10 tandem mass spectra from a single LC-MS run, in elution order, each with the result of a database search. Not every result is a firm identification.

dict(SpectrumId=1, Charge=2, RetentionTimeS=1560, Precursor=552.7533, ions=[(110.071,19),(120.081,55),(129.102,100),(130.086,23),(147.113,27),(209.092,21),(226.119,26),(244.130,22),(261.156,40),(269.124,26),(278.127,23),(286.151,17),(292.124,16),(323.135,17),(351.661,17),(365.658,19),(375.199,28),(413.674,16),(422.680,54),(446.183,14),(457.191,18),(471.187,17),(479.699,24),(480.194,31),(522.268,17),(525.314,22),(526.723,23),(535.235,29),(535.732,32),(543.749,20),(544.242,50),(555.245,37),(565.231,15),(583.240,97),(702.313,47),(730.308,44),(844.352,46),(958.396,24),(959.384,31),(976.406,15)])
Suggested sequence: ERC(cam)HFNNK
Certainty: confident
Peak assignments:
y(1)-H2O 129.10
b(4) 583.24
imm. F 120.08
b(6)++ 422.68
p-NH3++ 544.24
a(5) 702.31
b(6) 844.35
b(5) 730.31
y(2) 261.16
a(4) 555.25
y(3) 375.20
y(1) 147.11
b(2)-NH3 269.12
b(7) 958.40
b(7)++ 479.70
y(1)-NH3 130.09
y(2)-NH3 244.13
p-H2O++ 543.75
imm. H 110.07
b(5)++ 365.66
y(4) 522.27
b(7)-NH3++ 471.19
b(2) 286.15
b(4)++ 292.12
b(6)-H2O++ 413.67
b(4)-H2O 565.23
b(3) 446.18

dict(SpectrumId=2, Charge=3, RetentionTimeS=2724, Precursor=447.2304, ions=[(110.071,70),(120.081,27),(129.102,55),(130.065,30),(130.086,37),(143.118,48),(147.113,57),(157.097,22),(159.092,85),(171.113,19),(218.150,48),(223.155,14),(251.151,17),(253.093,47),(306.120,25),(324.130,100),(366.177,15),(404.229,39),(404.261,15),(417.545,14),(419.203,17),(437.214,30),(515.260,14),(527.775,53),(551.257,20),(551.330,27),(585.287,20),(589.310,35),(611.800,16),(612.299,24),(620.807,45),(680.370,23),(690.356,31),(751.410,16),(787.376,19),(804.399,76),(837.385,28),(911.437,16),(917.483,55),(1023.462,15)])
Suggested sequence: VADHLNTGQWAK
Certainty: confident
Peak assignments:
internal ADH 324.13
imm. W 159.09
y(7) 804.40
imm. H 110.07
y(1) 147.11
y(8) 917.48
y(1)-H2O 129.10
y(9)++ 527.78
y(2) 218.15
a(2) 143.12
internal DH 253.09
y(11)++ 620.81
y(3) 404.23
y(1)-NH3 130.09
y(5) 589.31
y(6) 690.36
internal ADHL 437.21
y(11)-NH3++ 612.30
y(10)++ 585.29
b(2) 171.11
y(7)-NH3 787.38
internal HL 251.15
y(11)-H2O++ 611.80
internal DHL 366.18
y(4)-NH3 515.26
internal HL-CO 223.16
Another precursor seems to contribute: SPIEC(cam)AEFTRK/3 at m/z 446.56, with y(3) 404.26, y(4) 551.33, y(5) 680.37, y(6) 751.41, y(7) 911.44

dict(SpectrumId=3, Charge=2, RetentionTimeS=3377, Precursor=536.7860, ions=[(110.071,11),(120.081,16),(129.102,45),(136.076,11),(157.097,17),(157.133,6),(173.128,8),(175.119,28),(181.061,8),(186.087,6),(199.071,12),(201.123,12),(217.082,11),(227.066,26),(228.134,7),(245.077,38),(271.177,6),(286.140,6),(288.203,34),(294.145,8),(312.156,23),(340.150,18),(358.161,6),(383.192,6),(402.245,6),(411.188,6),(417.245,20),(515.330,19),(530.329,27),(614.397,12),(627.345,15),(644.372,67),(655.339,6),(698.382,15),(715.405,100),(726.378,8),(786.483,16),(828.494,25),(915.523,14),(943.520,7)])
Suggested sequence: EDIANLELR
Certainty: confident
Peak assignments:
y(6) 715.41
y(5) 644.37
b(2) 245.08
y(2) 288.20
y(1) 175.12
y(4) 530.33
b(2)-H2O 227.07
y(7) 828.49
y(3) 417.25
b(3)-H2O 340.15
y(6)-NH3 698.38
y(5)-NH3 627.35
a(2) 217.08
y(8) 943.52
internal NL 228.13
b(3) 358.16
b(4)-H2O 411.19
y(2)-NH3 271.18
internal AN 186.09

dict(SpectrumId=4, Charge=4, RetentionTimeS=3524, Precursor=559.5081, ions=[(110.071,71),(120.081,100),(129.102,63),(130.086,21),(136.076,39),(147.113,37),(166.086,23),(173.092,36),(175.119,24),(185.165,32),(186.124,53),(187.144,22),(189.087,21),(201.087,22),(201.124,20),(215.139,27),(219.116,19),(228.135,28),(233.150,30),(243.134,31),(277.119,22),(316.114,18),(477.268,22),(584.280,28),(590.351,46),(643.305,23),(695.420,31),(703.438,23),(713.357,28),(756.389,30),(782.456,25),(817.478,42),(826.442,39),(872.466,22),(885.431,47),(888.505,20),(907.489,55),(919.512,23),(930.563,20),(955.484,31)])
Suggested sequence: EGTQEEFFHTFNALHDANK
Certainty: possible
Peak assignments:
imm. F 120.08
imm. H 110.07
y(1)-H2O 129.10
y(1) 147.11
y(5) 584.28
y(1)-NH3 130.09

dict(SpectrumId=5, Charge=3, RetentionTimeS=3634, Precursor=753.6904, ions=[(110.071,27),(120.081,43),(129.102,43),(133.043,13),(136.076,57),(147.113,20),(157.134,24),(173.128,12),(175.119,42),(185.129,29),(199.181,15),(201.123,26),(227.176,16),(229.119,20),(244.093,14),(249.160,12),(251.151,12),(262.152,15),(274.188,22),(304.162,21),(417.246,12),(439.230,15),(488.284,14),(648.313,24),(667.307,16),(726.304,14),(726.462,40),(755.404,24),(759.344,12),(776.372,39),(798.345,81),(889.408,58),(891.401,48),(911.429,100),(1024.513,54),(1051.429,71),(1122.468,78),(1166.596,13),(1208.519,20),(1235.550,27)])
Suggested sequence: LHEETGMILLAC(cam)DQC(cam)AIER
Certainty: confident
Peak assignments:
b(8) 911.43
b(7) 798.35
y(9) 1122.47
y(8) 1051.43
b(9) 1024.51
y(7) 891.40
y(1) 175.12
y(6) 776.37
internal LA 185.13
y(10) 1235.55
imm. H 110.07
y(5) 648.31
internal LA-CO 157.13
y(2) 304.16
b(6) 667.31
internal IL 227.18
internal IL-CO 199.18
internal DQ 244.09
y(4) 488.28
imm. C(cam) 133.04
b(2) 251.15
y(3) 417.25
y(6)-NH3 759.34

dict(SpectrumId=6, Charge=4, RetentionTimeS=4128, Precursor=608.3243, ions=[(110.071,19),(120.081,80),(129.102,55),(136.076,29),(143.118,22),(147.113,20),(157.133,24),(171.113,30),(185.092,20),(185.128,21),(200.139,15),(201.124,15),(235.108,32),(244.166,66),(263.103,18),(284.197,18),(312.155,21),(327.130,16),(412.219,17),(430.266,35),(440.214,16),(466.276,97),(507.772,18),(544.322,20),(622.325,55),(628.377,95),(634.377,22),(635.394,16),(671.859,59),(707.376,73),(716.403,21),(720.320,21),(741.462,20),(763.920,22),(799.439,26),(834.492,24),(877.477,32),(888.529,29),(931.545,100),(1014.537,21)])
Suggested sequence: ETNIDFLAIAVGTAHGVYKGEPK
Certainty: probable
Peak assignments:
imm. F 120.08
y(14)++ 707.38
y(2) 244.17
y(13)++ 671.86
y(1)-H2O 129.10
y(12)++ 622.33
y(8) 877.48
internal DF-CO 235.11
internal AV 171.11
imm. Y 136.08
y(16)++ 799.44
internal LA-CO 157.13
internal AV-CO 143.12
y(15)++ 763.92
y(9) 1014.54
internal LA 185.13
b(6) 720.32
y(1) 147.11
imm. H 110.07
y(9)++ 507.77
internal DF 263.10
internal IAV 284.20
y(4)-H2O 412.22
b(3)-H2O 327.13
b(4)-H2O 440.21

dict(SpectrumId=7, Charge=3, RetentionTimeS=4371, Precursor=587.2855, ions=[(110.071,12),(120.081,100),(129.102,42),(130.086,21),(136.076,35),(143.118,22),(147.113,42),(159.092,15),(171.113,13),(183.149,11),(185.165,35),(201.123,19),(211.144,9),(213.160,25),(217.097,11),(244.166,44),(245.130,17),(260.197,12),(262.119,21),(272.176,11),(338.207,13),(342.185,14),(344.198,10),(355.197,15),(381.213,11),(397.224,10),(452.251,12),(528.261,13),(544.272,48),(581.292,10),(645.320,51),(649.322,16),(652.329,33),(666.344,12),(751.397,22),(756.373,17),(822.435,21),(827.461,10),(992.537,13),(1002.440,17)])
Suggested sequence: MPLWIDMDLTGDQPK
Certainty: confident
Peak assignments:
y(6) 645.32
y(5) 544.27
y(2) 244.17
y(1) 147.11
y(1)-H2O 129.10
y(1)-NH3 130.09
b(8) 1002.44
b(6) 756.37
y(3)-NH3 355.20
imm. W 159.09
b(3) 342.19
b(4) 528.26
internal PLW 397.22

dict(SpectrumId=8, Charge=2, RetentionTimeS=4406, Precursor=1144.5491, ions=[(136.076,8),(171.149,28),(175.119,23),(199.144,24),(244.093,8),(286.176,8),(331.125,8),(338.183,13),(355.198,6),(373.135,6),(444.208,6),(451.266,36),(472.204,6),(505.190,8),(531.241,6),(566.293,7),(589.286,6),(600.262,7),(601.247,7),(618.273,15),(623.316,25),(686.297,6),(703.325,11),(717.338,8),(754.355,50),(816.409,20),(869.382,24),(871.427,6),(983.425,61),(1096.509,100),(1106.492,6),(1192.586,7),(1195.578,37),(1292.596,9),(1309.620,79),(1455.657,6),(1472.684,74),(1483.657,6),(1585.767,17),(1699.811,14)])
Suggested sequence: VVSSSENLYNVLNDMGDLYR
Certainty: confident
Peak assignments:
y(9) 1096.51
y(11) 1309.62
y(12) 1472.68
y(8) 983.43
y(6) 754.36
y(10) 1195.58
y(3) 451.27
a(2) 171.15
y(5) 623.32
b(2) 199.14
y(7) 869.38
y(1) 175.12
b(8) 816.41
y(13) 1585.77
y(14) 1699.81
y(2) 338.18
b(7) 703.33
y(11)-NH3 1292.60
internal EN 244.09
internal SEN 331.13
b(3) 286.18
imm. Y 136.08
y(4) 566.29
b(11) 1192.59
y(12)-NH3 1455.66
b(7)-NH3 686.30
internal SENL 444.21
b(4)-H2O 355.20
b(6) 589.29

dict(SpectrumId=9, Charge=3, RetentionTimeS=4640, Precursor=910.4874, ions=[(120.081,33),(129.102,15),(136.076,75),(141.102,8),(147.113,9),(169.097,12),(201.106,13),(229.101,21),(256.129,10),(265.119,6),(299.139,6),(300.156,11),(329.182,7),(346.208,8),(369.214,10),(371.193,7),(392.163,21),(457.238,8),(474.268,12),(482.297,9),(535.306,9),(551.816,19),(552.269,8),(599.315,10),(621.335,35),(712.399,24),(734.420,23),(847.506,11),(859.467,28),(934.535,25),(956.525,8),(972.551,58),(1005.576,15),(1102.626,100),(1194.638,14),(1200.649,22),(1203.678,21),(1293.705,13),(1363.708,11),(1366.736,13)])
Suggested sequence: KNGADLIFLPMYYTPASLIFQQAK
Certainty: confident
Peak assignments:
y(10) 1102.63
imm. Y 136.08
b(9) 972.55
y(5) 621.34
imm. F 120.08
b(8) 859.47
y(8) 934.54
b(7) 712.40
y(6) 734.42
b(11) 1200.65
internal PM 229.10
y(11) 1203.68
internal PMY 392.16
y(10)++ 551.82
y(9) 1005.58
y(1)-H2O 129.10
internal PM-CO 201.11
y(12) 1366.74
internal PA 169.10
y(4) 474.27
internal ADL 300.16
y(7) 847.51
b(12) 1363.71
internal PASL 369.21
internal PAS 256.13
b(6) 599.32
y(1) 147.11
b(10)++ 535.31
internal PASLI 482.30
y(3) 346.21
internal PA-CO 141.10
y(4)-NH3 457.24
y(3)-NH3 329.18
internal YT 265.12

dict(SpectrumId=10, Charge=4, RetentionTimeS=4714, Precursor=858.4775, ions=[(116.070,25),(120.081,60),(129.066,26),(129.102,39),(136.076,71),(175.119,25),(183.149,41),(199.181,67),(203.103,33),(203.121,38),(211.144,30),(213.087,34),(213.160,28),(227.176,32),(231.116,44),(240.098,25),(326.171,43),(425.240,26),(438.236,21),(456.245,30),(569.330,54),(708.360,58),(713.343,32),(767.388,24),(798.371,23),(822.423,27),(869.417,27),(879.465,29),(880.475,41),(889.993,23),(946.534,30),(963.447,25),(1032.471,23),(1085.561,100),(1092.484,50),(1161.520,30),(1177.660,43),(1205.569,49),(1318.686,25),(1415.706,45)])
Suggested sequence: ILPSASLIPKDDPTLLLTVAGMVPFKPYFMR
Certainty: possible
Peak assignments:
y(8) 1085.56
imm. Y 136.08
a(2) 199.18
imm. F 120.08
b(6) 569.33
y(5) 713.34
b(2) 227.18
internal PSASL 456.25
y(23)+++ 879.47
y(14)++ 822.42
y(1) 175.12
y(23)++ 1318.69
Another precursor seems to contribute: MVAPIIEELADEMAGK/2 at m/z 858.93, with b(2) 231.12, y(9) 963.45, y(10) 1092.48, y(11) 1205.57, y(13) 1415.71

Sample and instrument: Protease used: trypsin. MS2 spectra: HCD, acquired on Orbitrap Exploris 480.